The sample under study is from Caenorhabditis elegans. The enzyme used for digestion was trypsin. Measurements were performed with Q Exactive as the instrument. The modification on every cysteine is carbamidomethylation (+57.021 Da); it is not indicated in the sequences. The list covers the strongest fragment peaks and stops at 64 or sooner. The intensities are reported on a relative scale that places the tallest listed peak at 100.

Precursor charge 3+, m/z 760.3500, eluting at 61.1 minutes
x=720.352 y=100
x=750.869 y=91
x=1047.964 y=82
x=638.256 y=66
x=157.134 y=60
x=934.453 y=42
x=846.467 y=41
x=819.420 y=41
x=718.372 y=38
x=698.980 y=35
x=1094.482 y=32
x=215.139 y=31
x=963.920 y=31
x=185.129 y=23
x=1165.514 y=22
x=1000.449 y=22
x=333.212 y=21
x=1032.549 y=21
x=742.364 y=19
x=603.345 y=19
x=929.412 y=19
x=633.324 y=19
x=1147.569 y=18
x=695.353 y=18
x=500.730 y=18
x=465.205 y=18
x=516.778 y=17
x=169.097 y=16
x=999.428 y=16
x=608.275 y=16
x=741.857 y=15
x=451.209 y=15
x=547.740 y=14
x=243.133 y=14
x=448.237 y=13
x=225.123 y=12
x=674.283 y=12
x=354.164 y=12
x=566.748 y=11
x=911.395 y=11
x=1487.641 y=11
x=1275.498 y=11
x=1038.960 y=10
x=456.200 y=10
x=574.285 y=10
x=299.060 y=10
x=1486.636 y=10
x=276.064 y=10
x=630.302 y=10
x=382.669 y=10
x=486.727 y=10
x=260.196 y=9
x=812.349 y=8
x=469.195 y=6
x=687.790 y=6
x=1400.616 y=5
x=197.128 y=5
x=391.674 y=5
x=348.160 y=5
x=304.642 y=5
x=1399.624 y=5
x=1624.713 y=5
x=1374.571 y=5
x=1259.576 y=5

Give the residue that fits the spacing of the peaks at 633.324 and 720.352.
The difference is 87.028, which corresponds to serine (S), residue mass 87.032.

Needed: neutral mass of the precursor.
First m/z − 1.00728, then × 3: 2278.028 Da.

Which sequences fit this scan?
ALPASQ(deam)SHSSFACDVSNADSVK - probable, 90%

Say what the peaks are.
mz,ion
157.134,a(2)+
169.097,internal-PA
185.129,b(2)+
276.064,internal-CD
333.212,y(3)+
448.237,y(4)+
547.740,y(10)++
633.324,y(6)+
720.352,y(7)+
812.349,y(15)++
819.420,y(8)+
911.395,y(17)-H2O++
934.453,y(9)+
963.920,y(18)++
999.428,y(19)++
1038.960,y(20)-H2O++
1047.964,y(20)++
1094.482,y(10)+
1165.514,y(11)+
1399.624,y(13)+
1400.616,y(13)+ 13C
1486.636,y(14)+
1487.641,y(14)+ 13C

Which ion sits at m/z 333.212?
The peak at m/z 333.212 comes from y(3)+, that is, the last 3 residues (SVK), charge 1+.

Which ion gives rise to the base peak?
That's y(7)+ at m/z 720.352, in other words the last 7 residues (SNADSVK), charge 1+.